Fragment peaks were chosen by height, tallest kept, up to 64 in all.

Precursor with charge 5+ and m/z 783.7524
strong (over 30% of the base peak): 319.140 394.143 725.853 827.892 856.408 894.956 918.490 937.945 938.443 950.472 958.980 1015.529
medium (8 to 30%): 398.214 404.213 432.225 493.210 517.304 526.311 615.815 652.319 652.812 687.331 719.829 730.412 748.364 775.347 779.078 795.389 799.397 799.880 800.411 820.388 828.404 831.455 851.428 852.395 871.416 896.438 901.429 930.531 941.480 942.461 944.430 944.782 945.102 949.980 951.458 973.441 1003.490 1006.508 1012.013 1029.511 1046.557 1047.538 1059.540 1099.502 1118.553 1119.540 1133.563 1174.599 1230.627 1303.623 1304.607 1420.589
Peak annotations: y3 (398.214); y4 (526.311); y8 (930.531); y9 (1059.540); y10 (1174.599); y11 (1303.623); y11²⁺ (652.319); y12²⁺ (725.853); y13²⁺ (799.397); y14²⁺ (827.892); y15²⁺ (856.408); y16²⁺ (937.945); y25³⁺ (901.429); y26³⁺ (944.430); y27³⁺ (973.441); b3 (394.143); b4 (493.210); y16²⁺ iso1 (938.443)
Hits:
  DFMVQGGDFSEGNGRGGESIYGGFFEDESFAVKHNK (prob. 0.90)
Precursor error: -0.6 ppm; Share of listed intensity explained: 37%; Source protein: Peptidyl-prolyl cis-trans isomerase G (Ppig, A2AR02); Protein positions: 71-106; Protein's organism: Mus musculus; Stretches of unproven order: D1-M3, Q5-F9, G12-I20, S29-V32, H34-K36
Further peaks fit a co-eluting peptide: NGFIQSLKDDPSQSTNVLGEAK (3+, m/z 783.40): b3 (319.140); y4 (404.213); b4 (432.225); y7 (730.412); y8 (831.455); y9 (918.490); b10 (1118.553); y12 (1230.627)

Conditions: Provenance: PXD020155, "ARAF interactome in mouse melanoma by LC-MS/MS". Sample from Mus musculus. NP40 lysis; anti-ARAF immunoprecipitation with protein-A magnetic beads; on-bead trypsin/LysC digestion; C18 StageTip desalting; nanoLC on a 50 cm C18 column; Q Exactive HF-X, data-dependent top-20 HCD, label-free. Sample details: strain: NRAS-mutated mouse melanoma cells; material: cultured melanoma cells; medium: HAM F-12 with 10% fetal bovine serum; extract: anti-ARAF immunoprecipitation, on-bead tryptic digest. Digestion enzyme: trypsin. Acquired on Q Exactive HF-X with HCD.